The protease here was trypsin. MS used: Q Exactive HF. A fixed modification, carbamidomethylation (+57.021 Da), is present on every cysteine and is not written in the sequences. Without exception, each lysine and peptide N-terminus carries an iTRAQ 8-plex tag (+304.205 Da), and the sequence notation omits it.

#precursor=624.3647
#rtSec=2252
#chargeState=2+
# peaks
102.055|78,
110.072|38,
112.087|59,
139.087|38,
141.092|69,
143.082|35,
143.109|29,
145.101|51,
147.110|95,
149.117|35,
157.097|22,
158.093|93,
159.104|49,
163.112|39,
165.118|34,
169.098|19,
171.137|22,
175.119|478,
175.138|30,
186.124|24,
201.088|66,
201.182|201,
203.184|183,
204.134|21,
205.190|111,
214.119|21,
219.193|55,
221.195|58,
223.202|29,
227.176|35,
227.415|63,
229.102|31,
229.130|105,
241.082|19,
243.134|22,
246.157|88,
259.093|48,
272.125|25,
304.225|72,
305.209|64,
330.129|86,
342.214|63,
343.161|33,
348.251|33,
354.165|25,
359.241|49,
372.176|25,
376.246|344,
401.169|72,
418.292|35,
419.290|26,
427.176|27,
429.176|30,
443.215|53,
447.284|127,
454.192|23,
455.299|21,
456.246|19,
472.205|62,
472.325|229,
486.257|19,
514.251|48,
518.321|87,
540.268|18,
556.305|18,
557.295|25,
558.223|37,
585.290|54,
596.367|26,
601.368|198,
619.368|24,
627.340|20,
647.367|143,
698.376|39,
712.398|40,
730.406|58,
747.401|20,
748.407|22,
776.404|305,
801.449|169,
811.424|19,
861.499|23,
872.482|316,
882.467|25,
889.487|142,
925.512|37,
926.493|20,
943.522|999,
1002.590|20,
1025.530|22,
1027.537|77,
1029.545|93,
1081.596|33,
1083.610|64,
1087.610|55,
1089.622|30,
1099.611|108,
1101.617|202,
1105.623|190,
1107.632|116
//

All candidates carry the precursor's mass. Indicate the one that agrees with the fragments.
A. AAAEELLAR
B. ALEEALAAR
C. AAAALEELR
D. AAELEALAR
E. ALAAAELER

Candidate A, AAAEELLAR. Counting the matched b and y ions gives 15 for A, 5 for B, 7 for C, 9 for D and 3 for E.

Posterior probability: 99%
Interpreted peaks:
y1	175.119
b1	376.246
y8	872.482
b5	776.404
y4	472.325
y5	601.368
y7	801.449
b4	647.367
b6	889.487
b2	447.284
y2-NH3	229.130
y1-NH3	158.093
y2	246.157
b3	518.321
int. AEE	330.129
Imm-E	102.055
int. AAEE	401.169
y3-NH3	342.214
Imm-R-NH3	112.087
y6	730.406
int. AEEL	443.215
y3	359.241
y6-H2O	712.398
a1	348.251
a2	419.290
int. AAE	272.125
int. EEL	372.176
int. EEL-H2O	354.165
a4	619.368
a6	861.499
y4-NH3	455.299
b7	1002.590